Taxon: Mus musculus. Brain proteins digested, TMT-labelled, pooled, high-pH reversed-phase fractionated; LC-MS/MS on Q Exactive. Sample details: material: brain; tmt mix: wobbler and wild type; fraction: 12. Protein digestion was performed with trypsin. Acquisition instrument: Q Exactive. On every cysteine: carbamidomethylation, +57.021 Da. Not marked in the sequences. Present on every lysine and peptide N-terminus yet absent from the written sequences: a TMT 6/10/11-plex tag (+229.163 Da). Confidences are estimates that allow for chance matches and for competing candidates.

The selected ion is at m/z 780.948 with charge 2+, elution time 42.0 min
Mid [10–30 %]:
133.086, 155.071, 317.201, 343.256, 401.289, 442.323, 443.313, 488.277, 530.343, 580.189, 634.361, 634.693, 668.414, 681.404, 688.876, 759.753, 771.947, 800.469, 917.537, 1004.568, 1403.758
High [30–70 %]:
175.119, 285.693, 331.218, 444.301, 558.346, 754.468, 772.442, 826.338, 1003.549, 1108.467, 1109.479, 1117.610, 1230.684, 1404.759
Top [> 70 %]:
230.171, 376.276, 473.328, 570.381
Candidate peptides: {"TLNPVYNEILR": 0.99}
Modified residues: only the fixed ones; Formula: C68[13C]4H118N17[15N]O20; Monoisotopic mass: 1559.8874 Da; Intensity explained: 42%; Bond coverage: 7 of 10; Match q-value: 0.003; Protein match: Synaptotagmin-like protein 2 (Sytl2, Q99N50); Position in protein: 707-717; Order taken from the database: P4-V5, N7-E8
Fragment assignments: 230.171 is intact tag | 175.119 is y(1) | 1003.549 is y(8) | 558.346 is b(3) | 772.442 is parent-NH3++ | 331.218 is b(1) | 444.301 is b(2) | 754.468 is b(5) | 1230.684 is y(10) | 1117.610 is y(9) | 771.947 is parent-H2O++ | 401.289 is y(3) | 917.537 is b(6) | 530.343 is a(3)